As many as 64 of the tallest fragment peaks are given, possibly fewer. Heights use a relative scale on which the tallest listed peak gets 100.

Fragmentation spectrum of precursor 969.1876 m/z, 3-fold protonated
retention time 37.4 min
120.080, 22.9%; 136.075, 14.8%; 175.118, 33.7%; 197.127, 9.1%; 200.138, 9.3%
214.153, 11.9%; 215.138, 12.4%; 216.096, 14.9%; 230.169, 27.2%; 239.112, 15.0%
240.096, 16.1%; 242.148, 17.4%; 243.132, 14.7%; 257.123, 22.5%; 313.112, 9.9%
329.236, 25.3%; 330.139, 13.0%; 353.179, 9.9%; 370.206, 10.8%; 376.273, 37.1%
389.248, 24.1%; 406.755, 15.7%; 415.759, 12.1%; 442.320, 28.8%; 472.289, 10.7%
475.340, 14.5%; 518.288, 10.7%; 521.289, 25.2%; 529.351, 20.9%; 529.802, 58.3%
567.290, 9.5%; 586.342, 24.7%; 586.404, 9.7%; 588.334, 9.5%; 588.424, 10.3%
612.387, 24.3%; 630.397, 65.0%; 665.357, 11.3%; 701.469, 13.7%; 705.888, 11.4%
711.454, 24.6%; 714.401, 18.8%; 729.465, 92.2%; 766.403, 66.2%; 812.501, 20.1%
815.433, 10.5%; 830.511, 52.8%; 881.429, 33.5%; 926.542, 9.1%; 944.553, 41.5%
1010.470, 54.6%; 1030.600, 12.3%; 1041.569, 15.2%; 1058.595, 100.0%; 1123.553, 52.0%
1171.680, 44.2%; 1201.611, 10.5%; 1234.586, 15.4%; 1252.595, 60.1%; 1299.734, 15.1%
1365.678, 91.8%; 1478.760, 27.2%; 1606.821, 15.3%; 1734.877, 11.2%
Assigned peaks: 175.118 -> y1, 389.248 -> y3, 518.288 -> y4, 665.357 -> y5, 766.403 -> y6, 881.429 -> y7, 1010.470 -> y8, 1123.553 -> y9, 1252.595 -> y10, 1365.678 -> y11, 1478.760 -> y12, 1606.821 -> y13, 1734.877 -> y14, 329.236 -> b1, 442.320 -> b2, 529.351 -> b3, 630.397 -> b4, 729.465 -> b5, 830.511 -> b6, 944.553 -> b7, 1058.595 -> b8, 1171.680 -> b9, 1299.734 -> b10, 1234.586 -> y10-H2O, 612.387 -> b4-H2O, 711.454 -> b5-H2O, 812.501 -> b6-H2O, 926.542 -> b7-H2O, 1041.569 -> b8-NH3, 701.469 -> a5, 1030.600 -> a8, 197.127 -> internal-TL-H2O, 214.153 -> internal-IQ-CO, 215.138 -> internal-TL, 216.096 -> internal-TN, 242.148 -> internal-IQ, 243.132 -> internal-IE, 257.123 -> internal-QQ, 330.139 -> internal-TNN, 370.206 -> internal-IQQ, 120.080 -> imm F, 230.169 -> cleaved tag
Best match: (+229.16)-VISTVTNNIQQIIEIEDTFETLR (near certain, 99%)
Matched intensity: 78%

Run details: The digestion used trypsin. The technique used to fragment the peptides was HCD.